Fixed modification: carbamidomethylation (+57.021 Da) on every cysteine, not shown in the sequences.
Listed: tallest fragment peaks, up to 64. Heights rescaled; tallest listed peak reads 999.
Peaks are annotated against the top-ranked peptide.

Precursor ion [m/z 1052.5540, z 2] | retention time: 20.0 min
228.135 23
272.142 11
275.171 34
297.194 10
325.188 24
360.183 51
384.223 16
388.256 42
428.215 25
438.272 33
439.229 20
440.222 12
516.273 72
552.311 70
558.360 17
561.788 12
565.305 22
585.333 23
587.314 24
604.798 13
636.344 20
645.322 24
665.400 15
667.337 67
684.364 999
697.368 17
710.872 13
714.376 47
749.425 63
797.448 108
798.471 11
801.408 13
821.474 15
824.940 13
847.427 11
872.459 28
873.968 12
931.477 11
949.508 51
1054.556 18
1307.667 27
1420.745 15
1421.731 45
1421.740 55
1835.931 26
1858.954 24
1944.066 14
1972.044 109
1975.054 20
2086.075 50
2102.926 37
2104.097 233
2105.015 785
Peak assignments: [(360.183, "y3+ +NLN"), (516.273, "y5+ +GV"), (587.314, "y6+ +A"), (684.364, "y7+ +P"), (797.448, "y8+ +I"), (565.305, "b6+"), (636.344, "b7+ +A"), (749.425, "b8+ +L"), (949.508, "b10+ +AE"), (604.798, "b13++ +GDS"), (1307.667, "b14+ +V"), (1420.745, "b15+ +I"), (710.872, "b15++"), (1858.954, "b20+"), (1972.044, "b21+ +L"), (228.135, "y2-H2O+"), (667.337, "y7-NH3+"), (645.322, "b14-H2O++"), (2104.097, "prec+"), (325.188, "internal PAGV"), (384.223, "internal GVNL"), (439.229, "internal PAGVN"), (552.311, "internal PAGVNL")]
Putative peptide: GIVASHALAEGDSVIPAGVNLN
Estimated confidence: 99%
Elemental formula: C91H150N26O31
Calculated monoisotopic mass: 2103.0960 Da
Share of listed intensity explained: 59%
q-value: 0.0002
Protein match: Uncharacterized protein (Amuc_0435, B2UNG1)
Taxon: Akkermansia muciniphila
Precursor neutral mass: 2103.093 Da
Residues whose order the peaks leave open: G1-H6, A9-E10, G11-S13, G18-V19

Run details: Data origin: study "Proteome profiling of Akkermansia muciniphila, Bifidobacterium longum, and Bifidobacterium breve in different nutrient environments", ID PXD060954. The sample was obtained from Akkermansia muciniphila ATCC BAA-835. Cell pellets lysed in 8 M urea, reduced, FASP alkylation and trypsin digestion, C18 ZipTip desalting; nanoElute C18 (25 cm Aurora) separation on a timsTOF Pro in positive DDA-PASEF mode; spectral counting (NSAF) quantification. Sample details: strain: ATCC BAA-835; treatment: monoculture; medium: BHI base medium; material: cell pellet; time: 24 h. Peptides were produced with trypsin as the protease. The spectra were recorded on timsTOF Pro.